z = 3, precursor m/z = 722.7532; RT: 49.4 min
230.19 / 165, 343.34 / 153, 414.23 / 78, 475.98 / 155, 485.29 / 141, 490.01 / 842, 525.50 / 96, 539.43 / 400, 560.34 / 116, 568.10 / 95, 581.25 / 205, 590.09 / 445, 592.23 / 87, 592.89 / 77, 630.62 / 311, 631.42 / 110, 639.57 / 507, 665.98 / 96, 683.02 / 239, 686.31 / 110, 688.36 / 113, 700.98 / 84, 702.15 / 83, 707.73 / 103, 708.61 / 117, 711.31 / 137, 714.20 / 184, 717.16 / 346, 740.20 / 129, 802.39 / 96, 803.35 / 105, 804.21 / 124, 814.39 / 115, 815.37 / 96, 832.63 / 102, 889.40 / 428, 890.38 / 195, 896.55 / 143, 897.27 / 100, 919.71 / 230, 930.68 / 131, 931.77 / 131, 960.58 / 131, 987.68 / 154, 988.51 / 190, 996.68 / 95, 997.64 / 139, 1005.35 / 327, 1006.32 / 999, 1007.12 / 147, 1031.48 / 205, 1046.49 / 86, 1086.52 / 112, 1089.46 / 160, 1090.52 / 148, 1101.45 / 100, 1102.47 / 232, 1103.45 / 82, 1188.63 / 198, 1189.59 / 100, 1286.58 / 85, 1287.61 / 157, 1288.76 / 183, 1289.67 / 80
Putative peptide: [TMT6plex]-VK[TMT6plex]YEVTVSNQGQSLR [secure]
Modifications: a TMT 6/10/11-plex tag on the N-terminus and a TMT 6/10/11-plex tag on K2
Chemical formula: C89[13C]8H162N24[15N]2O29
Mass error: +7.7 ppm
Bond coverage: 12 of 14
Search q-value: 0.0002
Protein: Integrin alpha-7 (ITGA7, Q13683)
Residues: 884-898
Species: Homo sapiens
Order taken from the database: Y3-E4, S13-L14
Annotated peaks: y5+ 560.34, y6+ 688.36, y7+ 802.39, y8+ 889.40, y9+ 988.51, y10+ 1089.46, y11+ 1188.63, y14++ 919.71, b2+ 686.31, b4++ 490.01, b5++ 539.43, b6++ 590.09, b7++ 639.57, b8++ 683.02, b9++ 740.20, b10++ 804.21, b11++ 832.63, b12++ 896.55, b14++ 996.68, y4-H2O+ 485.29, b4-H2O+ 960.58, b7-H2O++ 630.62, b14-H2O++ 987.68, p-H2O+++ 717.16, y8+ isotope 890.38, y11+ isotope 1189.59

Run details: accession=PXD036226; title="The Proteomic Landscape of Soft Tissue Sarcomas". Origin (species): Homo sapiens. Recorded for this sample: material: formalin-fixed paraffin-embedded tumour tissue; clinical group: soft tissue sarcoma; mixed: 10 sarcoma patient samples plus pooled reference; fraction: high-pH fraction 05. Enzyme used for proteolysis: trypsin. Mass spectrometer: Orbitrap Fusion Lumos. Fragmentation method: CID. Fragment m/z values are accurate only to about 0.5.